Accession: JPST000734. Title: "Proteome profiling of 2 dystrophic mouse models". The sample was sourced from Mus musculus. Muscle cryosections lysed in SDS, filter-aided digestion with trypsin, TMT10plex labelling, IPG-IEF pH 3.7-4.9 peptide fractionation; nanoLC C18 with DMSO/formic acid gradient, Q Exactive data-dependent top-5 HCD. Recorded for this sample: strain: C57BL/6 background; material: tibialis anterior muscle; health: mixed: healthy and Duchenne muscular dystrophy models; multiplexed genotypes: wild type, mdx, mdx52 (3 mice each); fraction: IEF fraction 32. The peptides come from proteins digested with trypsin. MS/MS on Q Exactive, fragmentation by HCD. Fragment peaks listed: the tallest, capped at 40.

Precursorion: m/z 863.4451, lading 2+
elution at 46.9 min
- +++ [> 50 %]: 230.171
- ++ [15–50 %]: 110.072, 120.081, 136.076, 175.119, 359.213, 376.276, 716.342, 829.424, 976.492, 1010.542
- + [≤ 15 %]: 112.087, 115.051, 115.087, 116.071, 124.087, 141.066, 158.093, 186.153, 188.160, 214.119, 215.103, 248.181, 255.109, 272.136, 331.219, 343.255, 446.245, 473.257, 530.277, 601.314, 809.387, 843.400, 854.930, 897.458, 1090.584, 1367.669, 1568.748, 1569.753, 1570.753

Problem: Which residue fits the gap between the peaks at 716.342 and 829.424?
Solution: A residue mass of 113.084, that of leucine or isoleucine (L/I), matches the observed gap of 113.082.

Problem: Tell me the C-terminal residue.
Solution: Arginine, written R.

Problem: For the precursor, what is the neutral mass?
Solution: 1724.876 Da, i.e. (m/z − 1.00728) × 2.

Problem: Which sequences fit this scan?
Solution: [TMT6plex]-ENGADIFLYNANR
Chance of being right: 99%

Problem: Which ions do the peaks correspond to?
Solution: cleaved tag = 230.17, b5 = 716.34, imm. Y = 136.08, y1 = 175.12, imm. F = 120.08, b1 = 359.21, y8 = 1010.54, b6 = 829.42, b7 = 976.49, a1 = 331.22, b2 = 473.26, y1-17 = 158.09, p-17^2 = 854.93, y2-17 = 272.14, y7 = 897.46, b4 = 601.31, b3 = 530.28, imm. R-17 = 112.09, y12 = 1367.67

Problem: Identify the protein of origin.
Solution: Dual E2 ubiquitin-conjugating enzyme/E3 ubiquitin-protein ligase BIRC6 (Birc6, O88738), residues 2701 to 2713.

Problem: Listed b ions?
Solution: b1, b2, b3, b4, b5, b6 and b7.

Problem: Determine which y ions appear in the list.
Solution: y1, y7, y8 and y12.

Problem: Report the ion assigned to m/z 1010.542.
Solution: m/z 1010.542 = y8; the last 8 residues (IFLYNANR), charge 1+.